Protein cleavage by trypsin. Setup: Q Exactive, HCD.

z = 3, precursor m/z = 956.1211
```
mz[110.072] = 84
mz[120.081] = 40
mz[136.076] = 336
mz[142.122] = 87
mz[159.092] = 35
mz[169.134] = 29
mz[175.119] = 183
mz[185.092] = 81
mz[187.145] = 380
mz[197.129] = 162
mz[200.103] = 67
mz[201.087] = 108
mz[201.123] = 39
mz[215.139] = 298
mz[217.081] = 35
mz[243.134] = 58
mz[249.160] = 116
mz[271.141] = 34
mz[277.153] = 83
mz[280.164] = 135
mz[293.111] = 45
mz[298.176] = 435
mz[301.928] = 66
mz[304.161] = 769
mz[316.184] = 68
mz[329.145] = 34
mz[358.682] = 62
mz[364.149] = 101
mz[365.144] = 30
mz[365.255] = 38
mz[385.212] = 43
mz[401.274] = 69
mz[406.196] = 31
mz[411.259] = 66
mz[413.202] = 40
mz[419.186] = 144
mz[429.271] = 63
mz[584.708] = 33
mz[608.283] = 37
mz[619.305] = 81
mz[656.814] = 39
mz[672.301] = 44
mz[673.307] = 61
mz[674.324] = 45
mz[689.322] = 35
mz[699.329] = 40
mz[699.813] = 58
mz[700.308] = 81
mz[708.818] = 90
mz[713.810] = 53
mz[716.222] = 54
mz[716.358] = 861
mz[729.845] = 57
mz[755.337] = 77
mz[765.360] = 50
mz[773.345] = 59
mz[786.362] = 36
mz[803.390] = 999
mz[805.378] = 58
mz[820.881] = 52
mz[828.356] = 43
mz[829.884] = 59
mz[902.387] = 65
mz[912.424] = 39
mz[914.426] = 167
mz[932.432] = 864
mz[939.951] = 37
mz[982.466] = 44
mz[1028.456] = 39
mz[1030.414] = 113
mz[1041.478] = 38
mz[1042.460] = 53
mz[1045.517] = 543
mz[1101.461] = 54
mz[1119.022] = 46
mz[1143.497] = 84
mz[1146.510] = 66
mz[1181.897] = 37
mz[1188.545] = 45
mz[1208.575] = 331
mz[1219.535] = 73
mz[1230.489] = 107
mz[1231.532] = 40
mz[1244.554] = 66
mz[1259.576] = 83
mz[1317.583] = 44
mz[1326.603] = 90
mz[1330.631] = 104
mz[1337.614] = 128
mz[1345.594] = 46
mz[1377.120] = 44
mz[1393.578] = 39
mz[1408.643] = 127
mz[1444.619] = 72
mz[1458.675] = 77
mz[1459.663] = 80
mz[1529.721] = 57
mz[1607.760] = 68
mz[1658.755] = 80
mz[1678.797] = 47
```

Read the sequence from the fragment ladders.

The precursor at m/z 956.1211, charge 3+, has a neutral mass of 2865.341 Da.

The y ladder begins at 19.018 (water plus a proton) and is read from the C-terminus:
y1 175.119: +156.101 = R
y2 304.161: +129.042 = E
y3 419.186: +115.025 = D
y5 619.305: +200.119 = possibly L/I + S, or T + V (order not shown)
y6 716.358: +97.053 = P
y7 803.390: +87.032 = S
y8 932.432: +129.042 = E
y9 1045.517: +113.085 = L/I
y10 1208.575: +163.058 = Y
y11 1337.614: +129.039 = E
y12 1408.643: +71.029 = A
Final y -> MH+: 1457.71 = an unassigned stretch

b series, read from the N-terminus, starting from a proton (1.007):
b2 215.139: +214.132 = possibly L/I + T (order not shown)
b3 316.184: +101.045 = T
b4 429.271: +113.087 = L/I
b 1041.478: +612.207 = an unassigned stretch
b 1188.545: +147.067 = F
b 1259.576: +71.031 = A
b 1330.631: +71.055 = A
b 1458.675: +128.044 = Q
b 1529.721: +71.046 = A
b 1658.755: +129.034 = E

Combined: <gap 214.132>TL<gap 612.207>FAAQAEYLESP<gap 200.119>DER. These steps give only the mass of each gap. I and L are not distinguished.

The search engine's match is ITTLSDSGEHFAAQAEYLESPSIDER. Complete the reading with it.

214.132 Da is IT, whose residues add up to 214.132.
612.207 Da is SDSGEH, whose residues add up to 612.214.
200.119 Da is SI, whose residues add up to 200.116.
Its calculated mass is 2865.330 Da, and the precursor gives 2865.341.

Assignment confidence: very high, 99%
What each peak is: 110.072: imm(H), 120.081: imm(F), 136.076: imm(Y), 175.119: y1, 185.092: internal SP, 187.145: a2, 197.129: b2-H2O, 200.103: internal AQ, 201.087: internal AE, 201.123: internal LS, 215.139: b2, 217.081: internal ES, 243.134: internal LE, 249.160: internal YL-CO, 271.141: internal AAQ, 277.153: internal YL, 293.111: internal EY, 298.176: b3-H2O, 304.161: y2, 316.184: b3, 329.145: internal QAE, 358.682: y6 2+, 364.149: internal AEY, 401.274: a4, 406.196: internal EYL, 411.259: b4-H2O, 413.202: internal PSID, 419.186: y3, 429.271: b4, 619.305: y5, 656.814: b13-H2O 2+, 699.329: y6-NH3, 716.358: y6, 729.845: b14 2+, 765.360: b15 2+, 786.362: y7-NH3, 803.390: y7, 820.881: b16-H2O 2+, 829.884: b16 2+, 914.426: y8-H2O, 932.432: y8, 1041.478: b10, 1045.517: y9, 1188.545: b11, 1208.575: y10, 1219.535: y22 2+, 1259.576: b12, 1317.583: y24-H2O 2+, 1326.603: y24 2+, 1330.631: b13, 1337.614: y11, 1377.120: y25 2+, 1408.643: y12, 1458.675: b14, 1529.721: b15, 1607.760: y14, 1658.755: b16, 1678.797: y15